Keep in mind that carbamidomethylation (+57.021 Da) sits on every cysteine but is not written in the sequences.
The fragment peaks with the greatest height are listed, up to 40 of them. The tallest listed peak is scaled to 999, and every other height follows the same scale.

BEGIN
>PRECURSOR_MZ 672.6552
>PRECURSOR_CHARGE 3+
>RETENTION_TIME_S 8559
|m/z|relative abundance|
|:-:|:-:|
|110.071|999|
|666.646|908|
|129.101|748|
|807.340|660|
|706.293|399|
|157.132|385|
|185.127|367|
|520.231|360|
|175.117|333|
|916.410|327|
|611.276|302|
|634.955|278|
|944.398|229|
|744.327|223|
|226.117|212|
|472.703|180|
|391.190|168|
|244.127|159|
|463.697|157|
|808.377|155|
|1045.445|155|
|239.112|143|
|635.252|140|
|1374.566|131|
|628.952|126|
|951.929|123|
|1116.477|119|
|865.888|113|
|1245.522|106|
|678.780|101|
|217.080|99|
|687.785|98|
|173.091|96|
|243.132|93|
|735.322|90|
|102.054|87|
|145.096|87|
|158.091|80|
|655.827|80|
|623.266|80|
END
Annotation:
175.117  y1 +R
391.190  y3 +SE
520.231  y4 +E
635.252  y5 +D
706.293  y6 +A
807.340  y7 +T
944.398  y8 +H
472.703  y8^2+
1045.445  y9 +T
1116.477  y10 +A
1245.522  y11 +E
623.266  y11^2+
1374.566  y12 +E
687.785  y12^2+
744.327  y13^2+ +L
808.377  y14^2+ +K
865.888  y15^2+ +D
916.410  y16^2+ +T
611.276  y16^3+
951.929  y17^2+ +A
634.955  y17^3+
185.127  b2 +IA
655.827  b12^2+
158.091  y1-17
463.697  y8-18^2+
678.780  y12-18^2+
735.322  y13-18^2+
157.132  a2
666.646  parent-18^3+
145.096  int. AT-28
173.091  int. AT
217.080  int. TD
239.112  int. TH
243.132  int. LE
244.127  int. DK
102.054  E immonium
110.071  H immonium
Rank 1: IATDKLEEATHTADESER, 99%
Formula: C82H134N24O35
Share of listed intensity explained: 89%

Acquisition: Material from Brugia malayi was analysed. The protease used was trypsin. The peptides were measured on Q Exactive.